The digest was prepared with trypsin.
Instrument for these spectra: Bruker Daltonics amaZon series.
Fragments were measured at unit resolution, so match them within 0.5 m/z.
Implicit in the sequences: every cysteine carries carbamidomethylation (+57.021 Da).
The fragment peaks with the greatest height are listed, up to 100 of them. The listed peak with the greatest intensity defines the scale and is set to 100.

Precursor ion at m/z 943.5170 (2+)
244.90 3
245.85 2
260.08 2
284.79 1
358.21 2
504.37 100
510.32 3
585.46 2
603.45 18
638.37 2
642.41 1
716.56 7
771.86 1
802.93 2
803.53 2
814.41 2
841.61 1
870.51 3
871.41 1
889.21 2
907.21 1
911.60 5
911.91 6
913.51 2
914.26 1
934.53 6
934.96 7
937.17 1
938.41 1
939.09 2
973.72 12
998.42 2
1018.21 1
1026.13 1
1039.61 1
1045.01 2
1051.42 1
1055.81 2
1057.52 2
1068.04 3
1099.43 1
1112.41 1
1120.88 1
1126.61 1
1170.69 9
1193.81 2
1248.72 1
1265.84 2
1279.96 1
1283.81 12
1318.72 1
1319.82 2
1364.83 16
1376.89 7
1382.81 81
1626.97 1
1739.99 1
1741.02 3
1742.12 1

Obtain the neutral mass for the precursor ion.
Neutral mass = 2 × (m/z − 1.00728) = 1885.019 Da.

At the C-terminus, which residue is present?
Lysine, symbol K.

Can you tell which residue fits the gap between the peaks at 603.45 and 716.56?
Difference 113.11, in line with leucine or isoleucine (L/I) (residue mass 113.08).

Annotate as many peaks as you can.
y(4) = 504.37 | b(5) = 510.32 | y(5)-H2O = 585.46 | y(5) = 603.45 | y(6) = 716.56 | y(15)²⁺ = 802.93 | b(9) = 913.51 | p-H2O²⁺ = 934.53 | y(9) = 973.72 | b(11)-H2O = 1039.61 | b(12) = 1170.69 | b(13) = 1283.81 | y(12) = 1319.82 | b(14)-H2O = 1364.83 | y(13) = 1376.89 | b(14) = 1382.81 | b(16) = 1626.97 | b(17) = 1739.99

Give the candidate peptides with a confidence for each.
APILDGAQM(+15.99)GSLLVPFIK - 99%

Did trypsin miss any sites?
The peptide contains none.

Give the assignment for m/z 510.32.
m/z 510.32 corresponds to b(5), i.e. the first 5 residues (APILD), charge 1+.

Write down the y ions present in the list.
y4, y5, y6, y9, y12, y13 and y15.

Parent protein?
Sulfite reductase, dissimilatory-type subunit alpha (dsvA, A0A5K7ZTJ6, Desulfosarcina ovata), residues 333 to 350; the same sequence is also encoded elsewhere (other genes: 3).